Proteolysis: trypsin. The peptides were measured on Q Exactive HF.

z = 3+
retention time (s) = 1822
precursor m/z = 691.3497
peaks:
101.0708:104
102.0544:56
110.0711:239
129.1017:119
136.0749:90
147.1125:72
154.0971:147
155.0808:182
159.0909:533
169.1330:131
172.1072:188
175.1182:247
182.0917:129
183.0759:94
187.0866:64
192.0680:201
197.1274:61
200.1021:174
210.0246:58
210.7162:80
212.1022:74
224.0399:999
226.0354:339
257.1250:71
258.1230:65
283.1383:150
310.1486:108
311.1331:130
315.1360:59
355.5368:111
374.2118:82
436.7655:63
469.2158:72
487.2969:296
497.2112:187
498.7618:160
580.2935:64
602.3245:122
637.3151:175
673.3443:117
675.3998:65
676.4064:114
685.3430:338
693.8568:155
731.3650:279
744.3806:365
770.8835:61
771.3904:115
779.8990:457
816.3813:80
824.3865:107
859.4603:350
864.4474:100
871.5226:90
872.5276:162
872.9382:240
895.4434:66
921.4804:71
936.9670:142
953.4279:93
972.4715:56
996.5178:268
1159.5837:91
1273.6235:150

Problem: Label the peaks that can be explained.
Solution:
a1 101.0708
imm. E 102.0544
imm. H 110.0711
imm. Y 136.0749
imm. W 159.0909
a2 172.1072
y1 175.1182
b2-18 182.0917
b2-17 183.0759
b2 200.1021
b3 257.1250
internal-AW 258.1230
b4-18 310.1486
b4-17 311.1331
y3 374.2118
y4 487.2969
b5-17 497.2112
y8^2 498.7618
y9^2 580.2935
y5 602.3245
y10^2 637.3151
precursor-18^3 685.3430
y11^2 693.8568
y6 731.3650
y12^2 744.3806
y13-17^2 771.3904
y13^2 779.8990
y7 859.4603
y14^2 872.9382
b9-18 895.4434
y16^2 936.9670
y8 996.5178
y9 1159.5837
y10 1273.6235

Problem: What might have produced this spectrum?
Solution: QAGAWATINYHKEDIAQR
Chance of being right: 0.99
Not ruled out: n/a

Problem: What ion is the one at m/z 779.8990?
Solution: It is y13^2 at m/z 779.8990: the last 13 residues (ATINYHKEDIAQR), charge 2+.

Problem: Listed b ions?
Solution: b2 and b3.

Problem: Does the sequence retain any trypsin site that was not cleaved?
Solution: It contains 1, located after K12.